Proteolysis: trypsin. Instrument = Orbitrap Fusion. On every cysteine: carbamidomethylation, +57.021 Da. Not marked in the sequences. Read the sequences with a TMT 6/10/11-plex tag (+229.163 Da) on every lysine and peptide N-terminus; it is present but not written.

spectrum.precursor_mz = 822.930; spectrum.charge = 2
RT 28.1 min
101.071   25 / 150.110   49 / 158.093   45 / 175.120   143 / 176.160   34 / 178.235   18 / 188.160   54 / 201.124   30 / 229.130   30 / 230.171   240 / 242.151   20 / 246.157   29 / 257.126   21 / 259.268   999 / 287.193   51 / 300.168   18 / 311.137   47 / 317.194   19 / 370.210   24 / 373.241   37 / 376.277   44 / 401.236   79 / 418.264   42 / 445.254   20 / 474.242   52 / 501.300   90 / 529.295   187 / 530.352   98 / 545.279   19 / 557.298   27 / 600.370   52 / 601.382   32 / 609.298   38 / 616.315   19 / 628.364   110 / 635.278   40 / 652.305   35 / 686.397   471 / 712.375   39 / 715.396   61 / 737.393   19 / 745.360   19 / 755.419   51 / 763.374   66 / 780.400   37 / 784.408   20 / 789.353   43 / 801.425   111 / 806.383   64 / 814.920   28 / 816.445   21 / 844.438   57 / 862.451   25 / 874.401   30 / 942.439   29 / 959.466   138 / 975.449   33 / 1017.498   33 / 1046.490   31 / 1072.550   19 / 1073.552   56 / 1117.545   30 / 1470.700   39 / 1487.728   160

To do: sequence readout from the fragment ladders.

The precursor's neutral mass is 1643.845 Da, given m/z 822.930 and charge 2+.

From the C-terminus, the y series, with water plus one proton (19.018) as its origin:
y1 175.120: +156.102 = R
y2 246.157: +71.037 = A
y3 317.194: +71.037 = A
y4 445.254: +128.060 = Q
y6 686.397: +241.143 = maybe L/I + Q; order not shown
y7 801.425: +115.028 = perhaps D
y9 1017.498: +216.073 = maybe D + T, or E + S; order not shown
Beyond the last y ion, up to the whole peptide (MH+): 627.35 = a gap that this step does not resolve

The b series is read from the N-terminus and starts from a proton (1.007):
b1 287.193: +286.186 = G with the terminal +229.16
b2 401.236: +114.043 = N
b3 529.295: +128.059 = Q
b4 628.364: +99.069 = V
b5 715.396: +87.032 = S
b6 844.438: +129.042 = E
b7 959.466: +115.028 = perhaps D
b8 1072.550: +113.084 = L/I

Across the two ladders, b 1072.550 to the complement of y 445.254: 128.06 = Q

Combined: GNQVSE<gap 115.028>LQQAAR. These steps give only the mass of each gap. Mass does not tell L from I, so L stands for either.

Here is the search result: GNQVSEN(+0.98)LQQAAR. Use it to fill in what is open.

N(+0.98) accounts for the 115.028 gap (calc. 115.027).
Total: 1643.843 Da calculated, 1643.845 Da from the precursor.

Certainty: secure
Annotated peaks:
- 101.071: Imm-Q
- 158.093: y1-NH3
- 175.120: y1
- 229.130: y2-NH3
- 230.171: whole tag
- 246.157: y2
- 287.193: b1
- 300.168: y3-NH3
- 317.194: y3
- 370.210: LQQ internal
- 373.241: a2
- 401.236: b2
- 445.254: y4
- 501.300: a3
- 529.295: b3
- 600.370: a4
- 628.364: b4
- 686.397: y6
- 715.396: b5
- 801.425: y7
- 816.445: a6
- 844.438: b6
- 942.439: b7-NH3
- 959.466: b7
- 1017.498: y9
- 1072.550: b8